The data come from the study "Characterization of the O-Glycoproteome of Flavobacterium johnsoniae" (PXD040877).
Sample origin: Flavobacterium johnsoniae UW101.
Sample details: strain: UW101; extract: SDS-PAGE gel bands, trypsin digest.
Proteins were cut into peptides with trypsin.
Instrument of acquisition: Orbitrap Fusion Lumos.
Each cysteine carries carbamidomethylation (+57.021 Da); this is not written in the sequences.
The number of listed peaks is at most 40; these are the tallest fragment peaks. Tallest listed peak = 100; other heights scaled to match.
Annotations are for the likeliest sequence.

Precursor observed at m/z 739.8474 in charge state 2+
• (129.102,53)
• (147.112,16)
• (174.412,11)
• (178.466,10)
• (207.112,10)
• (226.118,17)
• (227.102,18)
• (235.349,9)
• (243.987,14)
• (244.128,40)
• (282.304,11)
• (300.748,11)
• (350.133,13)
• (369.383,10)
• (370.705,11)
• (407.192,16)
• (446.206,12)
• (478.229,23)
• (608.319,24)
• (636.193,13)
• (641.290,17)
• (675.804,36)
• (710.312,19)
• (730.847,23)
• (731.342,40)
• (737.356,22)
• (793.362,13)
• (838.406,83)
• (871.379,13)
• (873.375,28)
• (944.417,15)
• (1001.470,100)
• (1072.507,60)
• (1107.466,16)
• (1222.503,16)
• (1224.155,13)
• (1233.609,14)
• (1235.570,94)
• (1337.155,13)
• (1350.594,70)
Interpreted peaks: 147.112 (y1+ +K); 608.319 (y5+); 737.356 (y6+ +E); 838.406 (y7+ +T); 1001.470 (y8+ +Y); 1072.507 (y9+ +A); 1235.570 (y10+ +Y); 1350.594 (y11+ +D); 675.804 (y11++); 244.128 (b2+ +KD); 407.192 (b3+ +Y); 478.229 (b4+ +A); 641.290 (b5+ +Y); 871.379 (b7+ +TE); 129.102 (y1-H2O+); 226.118 (b2-H2O+); 227.102 (b2-NH3+); 730.847 (prec-H2O++); 731.342 (prec-NH3++); 350.133 (int(DYA))
Sequence: KDYAYTESSMRK [0.99]
Mods: none; Chemical formula: C63H99N17O22S; Monoisotopic mass: 1477.6871 Da; Precursor error: -4.7 ppm; Matched intensity: 74%; From protein: Acyl-CoA dehydrogenase domain protein (Fjoh_4756, A5FAM0)